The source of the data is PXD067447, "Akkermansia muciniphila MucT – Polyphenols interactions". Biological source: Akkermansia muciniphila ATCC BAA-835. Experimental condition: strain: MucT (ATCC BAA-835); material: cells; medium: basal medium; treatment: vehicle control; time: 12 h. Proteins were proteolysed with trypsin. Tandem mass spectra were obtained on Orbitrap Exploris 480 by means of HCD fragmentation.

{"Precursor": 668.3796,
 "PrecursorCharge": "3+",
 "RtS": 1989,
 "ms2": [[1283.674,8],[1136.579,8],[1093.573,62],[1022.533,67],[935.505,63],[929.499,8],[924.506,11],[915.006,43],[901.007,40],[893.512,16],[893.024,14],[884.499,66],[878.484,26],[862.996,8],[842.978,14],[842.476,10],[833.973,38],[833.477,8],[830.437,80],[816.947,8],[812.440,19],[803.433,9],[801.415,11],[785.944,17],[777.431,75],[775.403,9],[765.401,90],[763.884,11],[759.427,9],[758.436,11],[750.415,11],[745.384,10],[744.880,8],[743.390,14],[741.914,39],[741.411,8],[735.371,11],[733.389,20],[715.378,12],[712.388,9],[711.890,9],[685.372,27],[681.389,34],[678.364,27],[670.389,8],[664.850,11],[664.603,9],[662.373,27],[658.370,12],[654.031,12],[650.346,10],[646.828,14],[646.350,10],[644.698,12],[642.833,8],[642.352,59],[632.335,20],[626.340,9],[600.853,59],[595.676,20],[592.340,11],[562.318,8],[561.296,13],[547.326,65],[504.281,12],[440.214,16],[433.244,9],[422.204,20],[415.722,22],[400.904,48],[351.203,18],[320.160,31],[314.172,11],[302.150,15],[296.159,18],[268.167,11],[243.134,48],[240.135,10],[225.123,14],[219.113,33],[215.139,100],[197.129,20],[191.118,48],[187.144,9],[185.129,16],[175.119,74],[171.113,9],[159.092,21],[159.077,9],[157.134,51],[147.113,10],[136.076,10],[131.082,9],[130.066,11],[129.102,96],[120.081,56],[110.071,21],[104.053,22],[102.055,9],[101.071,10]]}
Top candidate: AFTLALADRVFRPSSPVR
Confidence: 99%
Calculated monoisotopic mass: 2002.1112 Da
Intensity explained: 36%
Bonds covered: 10 of 17
Protein match: L-glutamate gamma-semialdehyde dehydrogenase (Amuc_2066, B2UPA5)
Position in protein: 64-81
Neutral mass: 2002.117 Da
Order not fixed by the main ion series: L6-A7, R9-R12, P13-S15, P16-V17
Labelled peaks:
m/z 120.08: Imm-F
m/z 175.12: y1
m/z 191.12: a2
m/z 219.11: b2
m/z 302.15: b3-H2O
m/z 320.16: b3
m/z 433.24: b4
m/z 504.28: b5
m/z 592.34: y10-NH3++
m/z 595.68: y16+++
m/z 600.85: y10++
m/z 642.35: y6
m/z 644.70: y17+++
m/z 658.37: y11++
m/z 662.37: prec-H2O+++
m/z 670.39: b7-H2O
m/z 681.39: b12++
m/z 685.37: y12-NH3++
m/z 741.41: y13-H2O++
m/z 741.91: y13-NH3++
m/z 777.43: y14-NH3++
m/z 785.94: y14++
m/z 803.43: b8
m/z 816.95: b15++
m/z 833.48: y15-H2O++
m/z 833.97: y15-NH3++
m/z 842.48: y15++
m/z 842.98: y15++ iso1
m/z 884.50: y16-NH3++
m/z 915.01: b17++
Further peaks fit a co-eluting peptide: AKTWQHSSPLFWGGQMPTASELGR, charge 4, m/z 668.83; its peaks: y5 561.30, y6 632.34, y7 733.39, y8 830.44, b10 1136.58